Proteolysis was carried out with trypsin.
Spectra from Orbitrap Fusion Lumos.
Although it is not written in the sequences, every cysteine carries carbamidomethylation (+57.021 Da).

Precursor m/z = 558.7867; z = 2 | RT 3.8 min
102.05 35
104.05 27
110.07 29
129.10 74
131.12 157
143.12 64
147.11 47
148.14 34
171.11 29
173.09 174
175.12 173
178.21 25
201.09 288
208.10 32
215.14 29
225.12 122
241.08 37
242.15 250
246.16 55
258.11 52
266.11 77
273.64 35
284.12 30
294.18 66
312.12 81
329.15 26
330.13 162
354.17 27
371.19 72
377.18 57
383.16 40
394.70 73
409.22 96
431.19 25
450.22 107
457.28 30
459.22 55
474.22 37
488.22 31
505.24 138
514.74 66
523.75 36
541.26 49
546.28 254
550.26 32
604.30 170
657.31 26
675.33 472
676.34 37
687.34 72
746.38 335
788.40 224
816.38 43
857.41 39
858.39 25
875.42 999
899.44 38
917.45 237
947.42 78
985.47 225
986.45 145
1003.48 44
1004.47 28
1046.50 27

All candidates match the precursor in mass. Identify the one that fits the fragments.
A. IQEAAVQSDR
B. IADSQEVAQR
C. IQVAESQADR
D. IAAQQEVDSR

Option A.

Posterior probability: 99%
Explained peaks: y8 at 875.42; y7 at 746.38; b2 at 242.15; y9-H2O at 985.47; y1 at 175.12; y5 at 604.30; y9-NH3 at 986.45; y4 at 505.24; b2-NH3 at 225.12; b3 at 371.19; internal-AV-CO at 143.12; y3 at 377.18; internal-QE at 258.11; y9 at 1003.48; y8-H2O at 857.41; immonium E at 102.05; internal-AV at 171.11; b3-NH3 at 354.17; y8-NH3 at 858.39
Further peaks fit a co-eluting peptide: AEEIEHYAR, charge 2, m/z 559.27; its peaks: b2 at 201.09; y2 at 246.16; b3 at 330.13; y3 at 409.22; y4 at 546.28; y6 at 788.40; y7 at 917.45